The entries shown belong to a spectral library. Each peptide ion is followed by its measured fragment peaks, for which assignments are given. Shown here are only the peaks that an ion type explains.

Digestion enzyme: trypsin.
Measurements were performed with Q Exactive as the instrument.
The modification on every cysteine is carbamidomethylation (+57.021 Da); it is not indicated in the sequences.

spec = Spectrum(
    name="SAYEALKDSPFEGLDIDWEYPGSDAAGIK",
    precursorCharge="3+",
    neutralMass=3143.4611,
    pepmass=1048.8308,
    ms2=[
    (229.119, 27, "int. LD"),
    (274.119, 34, "int. DW-CO"),
    (286.141, 30, "int. GLD"),
    (293.113, 60, "int. YE"),
    (302.114, 55, "int. DW"),
    (316.131, 42, "int. WE"),
    (317.219, 38, "y(3)"),
    (322.141, 44, "b(3)"),
    (344.146, 29, "int. DID"),
    (357.141, 66, "int. PGSD"),
    (364.150, 63, "int. AYE"),
    (374.173, 32, "int. PFE"),
    (388.256, 50, "y(4)"),
    (408.217, 27, "y(9)²⁺"),
    (415.186, 17, "int. EGLD"),
    (428.179, 28, "int. PGSDA"),
    (431.157, 31, "int. DWE"),
    (433.174, 35, "b(4)-H2O"),
    (451.183, 32, "b(4)"),
    (459.293, 89, "y(5)"),
    (499.216, 42, "int. PGSDAA"),
    (504.211, 38, "b(5)-H2O"),
    (522.218, 58, "b(5)"),
    (635.303, 71, "b(6)"),
    (659.308, 73, "int. PFEGLD"),
    (718.373, 99, "y(8)"),
    (797.418, 54, "y(9)-H2O"),
    (815.427, 1000, "y(9)"),
    (878.423, 99, "b(8)"),
    (965.460, 185, "b(9)"),
    (978.490, 557, "y(10)"),
    (1089.524, 52, "y(11)-H2O"),
    (1107.535, 263, "y(11)"),
    (1209.577, 49, "b(11)"),
    (1293.612, 129, "y(12)"),
    (1303.621, 33, "y(24)-NH3²⁺"),
    (1408.643, 238, "y(13)"),
    (1851.866, 69, "b(17)")
]
)
Assignment confidence: near certain